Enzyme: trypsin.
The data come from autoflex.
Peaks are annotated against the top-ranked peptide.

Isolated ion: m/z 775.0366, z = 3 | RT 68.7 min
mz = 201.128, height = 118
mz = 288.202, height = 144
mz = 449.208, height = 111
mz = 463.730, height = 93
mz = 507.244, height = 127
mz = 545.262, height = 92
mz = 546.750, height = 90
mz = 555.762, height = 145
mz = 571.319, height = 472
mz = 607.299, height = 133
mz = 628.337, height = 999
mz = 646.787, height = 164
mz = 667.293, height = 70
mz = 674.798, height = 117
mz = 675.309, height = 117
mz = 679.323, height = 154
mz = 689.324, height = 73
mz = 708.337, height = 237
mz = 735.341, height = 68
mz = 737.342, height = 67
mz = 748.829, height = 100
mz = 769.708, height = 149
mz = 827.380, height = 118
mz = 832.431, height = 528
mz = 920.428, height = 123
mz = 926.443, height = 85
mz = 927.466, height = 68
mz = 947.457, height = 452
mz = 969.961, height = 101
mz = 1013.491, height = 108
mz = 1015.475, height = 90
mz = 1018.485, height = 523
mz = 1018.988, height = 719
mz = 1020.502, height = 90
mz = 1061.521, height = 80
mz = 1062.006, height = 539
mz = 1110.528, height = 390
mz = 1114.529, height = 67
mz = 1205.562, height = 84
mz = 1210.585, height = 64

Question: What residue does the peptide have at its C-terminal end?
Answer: Arginine, symbol R.

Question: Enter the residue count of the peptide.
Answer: The peptide is 21 residues long.

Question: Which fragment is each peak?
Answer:
288.202 → y2 +LR
571.319 → y5 +PAD
628.337 → y6 +G
832.431 → y8 +GF
947.457 → y9 +D
1110.528 → y10 +Y
555.762 → y10++
920.428 → y16++
969.961 → y17++ +V
1018.485 → y18++ +P
679.323 → y18+++
1062.006 → y19++ +S
708.337 → y19+++
1114.529 → b10
607.299 → b11++ +V
546.750 → y10-H2O++
737.342 → b13-H2O++
1018.988 → y18++ isotope

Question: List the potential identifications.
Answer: SLSPVFNHTMVYDGFGPADLR
Est. probability: 99%
Alternatives: -